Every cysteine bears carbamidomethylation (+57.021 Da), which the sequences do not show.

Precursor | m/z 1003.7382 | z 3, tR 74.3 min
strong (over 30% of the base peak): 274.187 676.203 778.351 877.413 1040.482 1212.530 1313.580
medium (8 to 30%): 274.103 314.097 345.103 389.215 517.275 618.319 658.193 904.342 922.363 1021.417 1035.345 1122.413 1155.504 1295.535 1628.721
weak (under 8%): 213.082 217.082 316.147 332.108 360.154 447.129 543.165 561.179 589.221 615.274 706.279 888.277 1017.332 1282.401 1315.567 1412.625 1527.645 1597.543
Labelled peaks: y2 274.187, y3 389.215, y5 517.275, y6 618.319, y7 778.351, y8 877.413, y9 1040.482, y10 1155.504, y11 1212.530, y12 1313.580, y13 1412.625, y14 1527.645, y15 1628.721, b3 332.108, b4 447.129, b6 561.179, b7 676.203, b9 888.277, b10 1035.345, b12 1282.401, b15 1597.543, b3-H2O 314.097, b6-H2O 543.165, b7-H2O 658.193, b10-H2O 1017.332, internal SE 217.082, internal TGD 274.103, internal VTD 316.147, internal DGGD 345.103, internal PDF 360.154
Sequence: DSEDGGDPDFSCVTDVTGDYVCTGADVR
Certainty: very high, 99%
Molecular formula: C121H181N33O53S2 | Theoretical neutral mass: 3008.1924 Da | Precursor mass error: +0.1 ppm | Matched intensity: 89% | Bond coverage: 20 of 27 | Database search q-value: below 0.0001 | Organism: Sordaria macrospora | Neutral mass: 3008.193 Da | Residues the ladder does not order: D1-E3, P8-D9, S11-C12, G24-A25, V27-R28

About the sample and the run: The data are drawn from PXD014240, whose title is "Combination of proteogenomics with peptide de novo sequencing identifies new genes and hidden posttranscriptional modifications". Source species: Sordaria macrospora. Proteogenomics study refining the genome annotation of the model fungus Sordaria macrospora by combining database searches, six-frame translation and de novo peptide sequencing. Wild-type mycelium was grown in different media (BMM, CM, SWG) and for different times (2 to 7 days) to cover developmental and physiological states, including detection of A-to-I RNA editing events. Sample details: strain: R19027 (wild type); genotype: wild type; genome: PRJNA391581; material: mycelium; time: 7 days; medium: BMM liquid medium; method: trypsin digestion, pH 8. Proteins were digested with trypsin.